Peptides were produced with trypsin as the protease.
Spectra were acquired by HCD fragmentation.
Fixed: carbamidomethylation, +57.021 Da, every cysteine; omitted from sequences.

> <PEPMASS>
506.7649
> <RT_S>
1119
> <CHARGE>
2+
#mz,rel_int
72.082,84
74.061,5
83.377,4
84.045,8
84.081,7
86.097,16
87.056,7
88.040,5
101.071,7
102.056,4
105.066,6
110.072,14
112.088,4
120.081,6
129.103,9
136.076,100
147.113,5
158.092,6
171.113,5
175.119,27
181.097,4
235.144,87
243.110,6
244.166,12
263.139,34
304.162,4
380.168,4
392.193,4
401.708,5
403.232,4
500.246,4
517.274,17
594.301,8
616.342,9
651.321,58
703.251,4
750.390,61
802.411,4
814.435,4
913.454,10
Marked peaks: y1 (175.119), y5 (594.301), y6 (651.321), y7 (750.390), y8 (913.454), b2 (263.139), y1-17 (158.092), y3-17 (392.193), a2 (235.144), imm(V) (72.082), imm(Q-17) (84.045), imm(Q) (101.071), imm(R-17) (112.088), imm(Y) (136.076)
First choice: VYVGGQYAR (99%)
PTMs: none
Chemical formula: C46H69N13O13
Theoretical neutral mass: 1011.5138 Da
Bond coverage: 5 of 8
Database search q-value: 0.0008
Precursor neutral mass: 1011.515 Da
Likely interfering peptide: NQHYCPTVNVER/3 at m/z 506.24, with b2 (243.110), y2 (304.162), b3 (380.168), y3 (403.232), y4 (517.274), y5 (616.342)